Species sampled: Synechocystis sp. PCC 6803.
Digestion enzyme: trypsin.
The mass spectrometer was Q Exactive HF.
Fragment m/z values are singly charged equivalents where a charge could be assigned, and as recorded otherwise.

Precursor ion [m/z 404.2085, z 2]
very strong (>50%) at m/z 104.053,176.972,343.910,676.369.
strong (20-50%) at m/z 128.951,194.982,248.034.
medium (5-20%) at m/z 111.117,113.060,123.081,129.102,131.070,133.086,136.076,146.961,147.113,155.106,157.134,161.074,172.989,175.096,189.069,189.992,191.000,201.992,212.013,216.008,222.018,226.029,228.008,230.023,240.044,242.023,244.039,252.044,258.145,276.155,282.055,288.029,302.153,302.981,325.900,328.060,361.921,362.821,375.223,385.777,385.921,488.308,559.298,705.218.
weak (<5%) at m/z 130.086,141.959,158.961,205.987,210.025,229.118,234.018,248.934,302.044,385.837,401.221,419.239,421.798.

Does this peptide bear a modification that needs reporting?
No, none.

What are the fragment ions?
147.113 y1 | 276.155 y2 | 375.223 y3 | 488.308 y4 | 676.369 y6 | 189.069 b2 | 129.102 y1-H2O | 130.086 y1-NH3 | 258.145 y2-H2O | 161.074 a2 | 302.153 int GML | 401.221 int GMLV | 104.053 immonium M

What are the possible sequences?
MGMLVEK - 99%

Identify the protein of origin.
Peroxiredoxin sll1621 (sll1621, P73728), residues 115 to 121.